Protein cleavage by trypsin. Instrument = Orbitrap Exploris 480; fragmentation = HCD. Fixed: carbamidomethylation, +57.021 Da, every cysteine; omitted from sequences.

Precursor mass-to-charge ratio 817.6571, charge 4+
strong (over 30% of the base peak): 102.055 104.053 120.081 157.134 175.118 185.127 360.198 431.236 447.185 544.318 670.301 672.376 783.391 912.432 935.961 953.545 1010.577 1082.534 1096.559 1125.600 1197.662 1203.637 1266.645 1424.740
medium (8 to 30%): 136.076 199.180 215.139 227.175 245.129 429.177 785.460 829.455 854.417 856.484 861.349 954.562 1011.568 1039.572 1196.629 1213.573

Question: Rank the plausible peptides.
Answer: ALPEAGSDIIELGMPFSDPMADGPAIQLAGQR
P(correct): 99%

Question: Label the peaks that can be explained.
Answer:
- y1, 175.118
- y3, 360.198
- y4, 431.236
- y5, 544.318
- y6, 672.376
- y7, 785.460
- y8, 856.484
- y9, 953.545
- y10, 1010.577
- y11, 1125.600
- y12, 1196.629
- y14, 1424.740
- y18++, 935.961
- b2, 185.127
- b9, 854.417
- b11, 1096.559
- b13, 1266.645
- a2, 157.134
- int(II-CO), 199.180
- int(II), 227.175
- int(PF), 245.129
- int(PFSD), 447.185
- E immonium, 102.055
- M immonium, 104.053
- F immonium, 120.081

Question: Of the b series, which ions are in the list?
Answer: b2, b9, b11 and b13.

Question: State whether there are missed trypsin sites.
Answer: None present.